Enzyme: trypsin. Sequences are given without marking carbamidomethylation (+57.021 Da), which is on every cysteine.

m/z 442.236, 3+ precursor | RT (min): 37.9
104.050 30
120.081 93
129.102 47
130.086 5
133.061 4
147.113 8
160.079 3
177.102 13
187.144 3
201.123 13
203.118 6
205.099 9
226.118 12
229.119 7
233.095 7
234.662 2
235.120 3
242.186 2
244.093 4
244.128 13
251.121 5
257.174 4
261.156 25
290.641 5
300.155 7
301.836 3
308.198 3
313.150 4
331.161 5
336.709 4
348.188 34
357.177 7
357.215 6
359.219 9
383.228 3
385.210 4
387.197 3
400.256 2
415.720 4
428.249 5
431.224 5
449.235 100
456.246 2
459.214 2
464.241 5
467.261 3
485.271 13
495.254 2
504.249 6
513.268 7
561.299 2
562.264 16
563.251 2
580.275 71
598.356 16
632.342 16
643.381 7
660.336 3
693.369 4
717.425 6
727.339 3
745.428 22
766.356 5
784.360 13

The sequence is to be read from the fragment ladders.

Precursor record: m/z 442.236 | charge 3+ | neutral mass 1323.686 Da.

y fragments, read from the C-terminus, starting with one water and one proton (19.018):
y1 147.113: +128.095 = K
y2 261.156: +114.043 = N
y3 348.188: +87.032 = S
y4 449.235: +101.047 = T
y5 580.275: +131.040 = M
y6 727.339: +147.064 = F
y7 784.360: +57.021 = G
Spacing between the final y ion and MH+: 540.33 = a gap of unknown composition

b fragments, read from the N-terminus, starting with one proton (1.007):
b2 242.186: +241.179 = a gap that fits K + L/I (order open)
b3 357.215: +115.029 = D
b ion 598.356: +241.141 = a gap that fits L/I + Q (order open)
b ion 745.428: +147.072 = F

From b 357.215, y 784.360 and the neutral mass: 184.13 = a gap that fits A + L/I (order open)

Putting the steps together: [241.179 Da]D[184.13 Da]GFMTSNK. This is not a full sequence.

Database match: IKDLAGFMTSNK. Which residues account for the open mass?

IK weighs 241.179, for the gap of 241.179.
LA weighs 184.121, for the gap of 184.13.
Peptide mass: 1323.686 Da (calculated).

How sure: very strong
Peak labels: y1 (147.113), y2 (261.156), y3 (348.188), y4 (449.235), y5 (580.275), y5++ (290.641), y6 (727.339), y7 (784.360), b2 (242.186), b3 (357.215), b6 (598.356), b7 (745.428), y1-H2O (129.102), y1-NH3 (130.086), y2-NH3 (244.128), y3-NH3 (331.161), y4-H2O (431.224), y5-H2O (562.264), y5-NH3 (563.251), y7-H2O (766.356), a7 (717.425), int(GF-CO) (177.102), int(DL-CO) (201.123), int(GF) (205.099), int(DL) (229.119), int(MT) (233.095), int(DLA) (300.155), int(DLAG) (357.177), int(KDLA) (428.249), imm F (120.081)